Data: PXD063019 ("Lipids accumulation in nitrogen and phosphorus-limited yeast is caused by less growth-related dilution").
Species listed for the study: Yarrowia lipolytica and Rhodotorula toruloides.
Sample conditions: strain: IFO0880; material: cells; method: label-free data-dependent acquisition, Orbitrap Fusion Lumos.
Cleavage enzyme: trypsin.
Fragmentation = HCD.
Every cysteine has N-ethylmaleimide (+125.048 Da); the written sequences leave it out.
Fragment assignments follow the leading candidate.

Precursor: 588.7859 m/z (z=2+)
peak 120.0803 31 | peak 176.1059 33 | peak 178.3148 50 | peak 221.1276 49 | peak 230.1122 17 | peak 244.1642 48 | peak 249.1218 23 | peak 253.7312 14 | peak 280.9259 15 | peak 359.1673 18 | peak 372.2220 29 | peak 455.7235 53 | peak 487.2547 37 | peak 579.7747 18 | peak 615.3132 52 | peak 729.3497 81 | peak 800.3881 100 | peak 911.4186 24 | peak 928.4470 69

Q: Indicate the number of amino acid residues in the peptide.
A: 12 amino acid residues.

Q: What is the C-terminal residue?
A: Residue: lysine (K).

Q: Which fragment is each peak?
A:
244.16: y(2)
372.22: y(4)
487.25: y(5)
615.31: y(7)
729.35: y(8)
800.39: y(9)
928.45: y(10)
249.12: b(2)
911.42: y(10)-NH3
359.17: b(3)-H2O
221.13: a(2)
579.77: parent-H2O++
230.11: internal TQ
120.08: imm F

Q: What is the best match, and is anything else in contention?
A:
1. FTQANGAN[+0.9840]GAPK (prob. 95%)